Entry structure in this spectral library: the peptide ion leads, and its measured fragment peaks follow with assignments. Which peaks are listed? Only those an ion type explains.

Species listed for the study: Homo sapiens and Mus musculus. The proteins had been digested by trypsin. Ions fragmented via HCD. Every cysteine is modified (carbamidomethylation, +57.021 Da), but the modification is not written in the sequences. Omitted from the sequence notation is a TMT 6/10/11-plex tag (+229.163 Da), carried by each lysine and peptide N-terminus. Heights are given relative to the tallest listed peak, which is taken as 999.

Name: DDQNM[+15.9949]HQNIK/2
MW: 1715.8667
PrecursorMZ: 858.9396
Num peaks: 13
110.071 50 H immonium
230.169 432 cleaved tag
345.196 159 b1+
376.275 359 y1+
460.222 292 b2+
489.357 139 y2+
588.280 185 b3+
603.405 157 y3+
702.324 232 b4+
731.458 157 y4+
785.362 199 b5-CH4SO+
826.939 999 precursor-CH4SO++
922.425 166 b6-CH4SO+
ID confidence: 99%

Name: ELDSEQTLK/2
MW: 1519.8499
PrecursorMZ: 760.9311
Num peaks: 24
230.170 999 cleaved tag
331.218 233 a1+
359.213 467 b1+
376.276 499 y1+
444.301 77 a2+
472.297 152 b2+
489.359 167 y2+
587.325 626 b3+
590.409 166 y3+
674.359 69 b4+
701.435 41 y4-NH3+
718.467 144 y4+
751.926 130 precursor-H2O++
775.404 113 a5+
803.401 227 b5+
847.511 87 y5+
903.462 49 a6+
931.459 177 b6+
934.542 325 y6+
1014.501 93 b7-H2O+
1032.508 168 b7+
1049.569 157 y7+
1145.594 100 b8+
1162.650 183 y8+
ID confidence: 99%

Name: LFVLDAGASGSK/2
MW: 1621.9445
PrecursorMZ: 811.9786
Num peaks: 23
120.080 68 F immonium
230.169 999 cleaved tag
315.259 292 a1+
343.254 550 b1+
376.274 341 y1+
462.327 80 a2+
463.309 80 y2+
490.322 471 b2+
520.329 156 y3+
561.389 54 a3+
589.392 274 b3+
607.362 162 y4+
678.399 111 y5+
702.472 148 b4+
735.418 229 y6+
802.969 82 precursor-H2O++
806.455 441 y7+
817.499 481 b5+
921.481 327 y8+
1016.596 69 b8+
1034.567 253 y9+
1133.632 128 y10+
1280.701 179 y11+
ID confidence: 99%

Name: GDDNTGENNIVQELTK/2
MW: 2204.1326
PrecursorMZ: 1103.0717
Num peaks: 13
230.169 999 cleaved tag
376.275 824 y1+
402.219 223 b2+
477.323 282 y2+
517.245 558 b3+
590.406 226 y3+
631.292 190 b4+
732.327 107 b5+
830.491 121 y5-NH3+
847.504 178 y5+
946.577 245 y6+
1146.488 254 b9+
1259.569 216 b10+
ID confidence: 99%